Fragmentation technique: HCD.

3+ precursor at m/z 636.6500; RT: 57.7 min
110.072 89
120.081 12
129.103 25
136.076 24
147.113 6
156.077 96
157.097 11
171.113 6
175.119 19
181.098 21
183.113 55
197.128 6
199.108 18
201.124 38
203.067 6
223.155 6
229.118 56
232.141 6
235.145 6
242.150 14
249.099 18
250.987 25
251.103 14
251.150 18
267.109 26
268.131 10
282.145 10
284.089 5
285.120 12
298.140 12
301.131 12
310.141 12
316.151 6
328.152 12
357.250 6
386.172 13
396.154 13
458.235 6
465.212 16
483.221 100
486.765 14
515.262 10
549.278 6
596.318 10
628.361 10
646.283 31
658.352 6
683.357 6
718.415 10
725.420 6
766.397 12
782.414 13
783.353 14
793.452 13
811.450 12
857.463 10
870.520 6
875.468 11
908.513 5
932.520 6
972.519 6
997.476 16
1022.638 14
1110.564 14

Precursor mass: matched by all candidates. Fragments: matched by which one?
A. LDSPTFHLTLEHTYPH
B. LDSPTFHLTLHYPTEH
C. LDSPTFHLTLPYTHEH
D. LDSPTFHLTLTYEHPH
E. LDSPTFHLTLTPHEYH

B; LDSPTFHLTLHYPTEH.

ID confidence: confident, 99%
Annotated peaks: y1 (156.077); y2 (285.120); y3 (386.172); y4 (483.221); y5 (646.283); y6 (783.353); y8 (997.476); y9 (1110.564); b2 (229.118); b3 (316.151); y2-H2O (267.109); y4-H2O (465.212); b3-H2O (298.140); a2 (201.124); internal PT-CO (171.113); internal PT-H2O (181.098); internal PT (199.108); internal DS (203.067); internal HL-CO (223.155); internal HL (251.150); internal HY (301.131); internal PTE-H2O (310.141); internal PTE (328.152); internal TLHY (515.262); internal PTFHL (596.318); imm(H) (110.072); imm(F) (120.081); imm(Y) (136.076)